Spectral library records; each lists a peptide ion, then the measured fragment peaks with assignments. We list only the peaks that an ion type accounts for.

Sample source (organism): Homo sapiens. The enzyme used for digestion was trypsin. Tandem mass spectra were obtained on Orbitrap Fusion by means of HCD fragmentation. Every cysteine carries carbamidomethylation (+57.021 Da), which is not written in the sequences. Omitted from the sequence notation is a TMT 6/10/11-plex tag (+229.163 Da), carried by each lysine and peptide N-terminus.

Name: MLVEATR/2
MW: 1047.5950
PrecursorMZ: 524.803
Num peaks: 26
145.096 5 int. AT-28
158.092 32 y1-17
173.091 8 int. AT
175.118 100 y1
185.163 5 int. LV-28
213.159 6 int. LV
230.169 72 cleaved tag
259.139 26 y2-17
276.165 5 y2
330.177 8 y3-17
333.215 20 a1
342.202 4 int. LVE
347.202 44 y3
361.209 39 b1
446.298 8 a2
459.219 4 y4-17
474.293 58 b2
476.248 9 y4
515.796 8 p-18^2+
545.369 6 a3
573.361 48 b3
575.309 14 y5
674.411 9 a4
688.396 27 y6
702.404 80 b4
773.442 35 b5
Reliability: 99%

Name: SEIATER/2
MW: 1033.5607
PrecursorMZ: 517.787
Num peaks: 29
157.108 3 y1-18
158.092 17 y1-17
173.092 3 int. AT
175.119 100 y1
203.101 4 int. TE-28
213.086 2 int. TE-18
230.170 30 cleaved tag
231.097 6 int. TE
287.135 10 y2-17
289.205 4 a1
304.160 5 y2
317.200 9 b1
388.181 8 y3-17
405.207 3 y3
418.246 12 a2
428.232 2 b2-18
446.244 61 b2
459.213 3 y4-17
476.246 8 y4
508.780 8 p-18^2+
531.334 10 a3
559.328 39 b3
589.332 21 y5
630.365 38 b4
703.418 8 a5
713.397 11 b5-18
718.368 8 y6
731.411 18 b5
842.435 4 b6-18
Reliability: 99%

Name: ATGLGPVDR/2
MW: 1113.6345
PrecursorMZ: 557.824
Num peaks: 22
155.081 6 int. GP
158.093 7 y1-17
175.119 100 y1
230.170 41 cleaved tag
273.119 10 y2-17
273.212 14 a1
290.144 6 y2
301.208 16 b1
312.154 6 int. PVD
402.252 10 b2
459.276 29 b3
526.264 11 y5-17
543.287 6 y5
544.369 15 a4
572.362 19 b4
629.381 64 b5
713.397 10 y7
726.428 6 b6
797.509 6 a7
814.445 16 y8
825.506 8 b7
940.524 23 b8
Reliability: 99%

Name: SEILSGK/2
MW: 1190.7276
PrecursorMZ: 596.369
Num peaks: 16
230.170 100 cleaved tag
317.201 19 b1
376.274 20 y1
418.247 19 a2
433.295 23 y2
446.245 73 b2
520.325 45 y3
531.333 15 a3
559.326 51 b3
587.355 11 p-18^2+
633.412 37 y4
672.409 41 b4
746.497 22 y5
759.438 14 b5
816.468 7 b6
875.533 15 y6
Reliability: 99%